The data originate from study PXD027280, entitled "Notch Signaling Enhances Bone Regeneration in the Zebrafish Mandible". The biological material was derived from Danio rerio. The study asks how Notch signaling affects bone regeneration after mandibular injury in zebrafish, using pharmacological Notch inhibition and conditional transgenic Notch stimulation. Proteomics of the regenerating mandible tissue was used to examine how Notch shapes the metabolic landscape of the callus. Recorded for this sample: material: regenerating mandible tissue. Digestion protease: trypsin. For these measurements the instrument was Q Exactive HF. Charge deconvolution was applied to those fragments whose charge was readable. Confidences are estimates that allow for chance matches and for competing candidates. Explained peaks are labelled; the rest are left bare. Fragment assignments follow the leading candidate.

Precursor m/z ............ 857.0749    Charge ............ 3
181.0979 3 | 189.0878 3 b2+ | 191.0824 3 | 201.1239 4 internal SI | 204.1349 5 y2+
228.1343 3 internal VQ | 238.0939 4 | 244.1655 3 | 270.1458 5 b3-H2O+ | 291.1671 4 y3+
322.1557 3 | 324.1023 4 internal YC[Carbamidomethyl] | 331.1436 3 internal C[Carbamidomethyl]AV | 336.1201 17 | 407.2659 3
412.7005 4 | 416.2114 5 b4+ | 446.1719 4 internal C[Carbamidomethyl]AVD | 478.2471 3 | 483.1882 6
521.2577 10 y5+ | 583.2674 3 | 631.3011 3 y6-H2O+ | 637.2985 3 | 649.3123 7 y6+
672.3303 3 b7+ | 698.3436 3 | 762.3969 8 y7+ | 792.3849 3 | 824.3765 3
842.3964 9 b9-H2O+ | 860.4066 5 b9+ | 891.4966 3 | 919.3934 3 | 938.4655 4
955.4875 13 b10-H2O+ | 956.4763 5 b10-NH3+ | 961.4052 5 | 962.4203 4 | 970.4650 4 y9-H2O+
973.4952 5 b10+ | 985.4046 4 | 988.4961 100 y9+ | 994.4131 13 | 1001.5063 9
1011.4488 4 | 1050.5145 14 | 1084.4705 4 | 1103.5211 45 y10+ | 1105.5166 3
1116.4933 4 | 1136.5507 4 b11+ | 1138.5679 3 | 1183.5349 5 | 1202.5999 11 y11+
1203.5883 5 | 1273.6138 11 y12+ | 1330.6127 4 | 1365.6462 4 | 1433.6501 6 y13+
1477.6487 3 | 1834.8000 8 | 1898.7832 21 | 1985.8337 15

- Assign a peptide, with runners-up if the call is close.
  1. TSVQGAQTSIYC[Carbamidomethyl]AVDPELQTESGK | 0.99